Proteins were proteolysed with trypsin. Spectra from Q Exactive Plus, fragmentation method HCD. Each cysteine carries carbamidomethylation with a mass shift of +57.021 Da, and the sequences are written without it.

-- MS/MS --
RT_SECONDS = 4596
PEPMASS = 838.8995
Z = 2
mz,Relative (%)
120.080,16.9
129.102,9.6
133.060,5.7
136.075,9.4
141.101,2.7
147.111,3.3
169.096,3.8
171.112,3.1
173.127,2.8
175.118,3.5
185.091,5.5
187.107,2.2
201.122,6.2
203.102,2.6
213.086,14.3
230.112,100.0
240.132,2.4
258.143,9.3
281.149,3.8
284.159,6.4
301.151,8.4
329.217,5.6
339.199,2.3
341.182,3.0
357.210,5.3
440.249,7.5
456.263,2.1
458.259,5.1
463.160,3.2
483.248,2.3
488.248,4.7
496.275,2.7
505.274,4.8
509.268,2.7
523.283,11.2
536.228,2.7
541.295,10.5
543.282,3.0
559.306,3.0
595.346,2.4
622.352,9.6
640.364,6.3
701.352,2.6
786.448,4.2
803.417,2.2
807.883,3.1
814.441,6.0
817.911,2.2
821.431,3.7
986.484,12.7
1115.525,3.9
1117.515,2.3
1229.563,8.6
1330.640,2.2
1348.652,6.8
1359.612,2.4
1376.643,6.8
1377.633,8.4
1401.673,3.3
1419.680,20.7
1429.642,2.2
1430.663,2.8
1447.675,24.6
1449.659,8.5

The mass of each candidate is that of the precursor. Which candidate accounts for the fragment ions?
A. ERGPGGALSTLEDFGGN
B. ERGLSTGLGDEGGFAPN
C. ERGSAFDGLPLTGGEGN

B: ERGLSTGLGDEGGFAPN.

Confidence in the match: 0.99
Explained peaks:
- imm. F, 120.08
- y1, 133.06
- internal-AP-CO, 141.10
- internal-AP, 169.10
- internal-GL, 171.11
- internal-LS-CO, 173.13
- internal-LS, 201.12
- y2-NH3, 213.09
- y2, 230.11
- internal-GLS-H2O, 240.13
- internal-GLS, 258.14
- y3, 301.15
- b4, 456.26
- b5, 543.28
- b7, 701.35
- a8, 786.45
- b8, 814.44
- b10, 986.48
- b11, 1115.53
- b13, 1229.56
- b14-NH3, 1359.61
- b14, 1376.64
- a15, 1419.68
- b15-H2O, 1429.64
- b15-NH3, 1430.66
- b15, 1447.68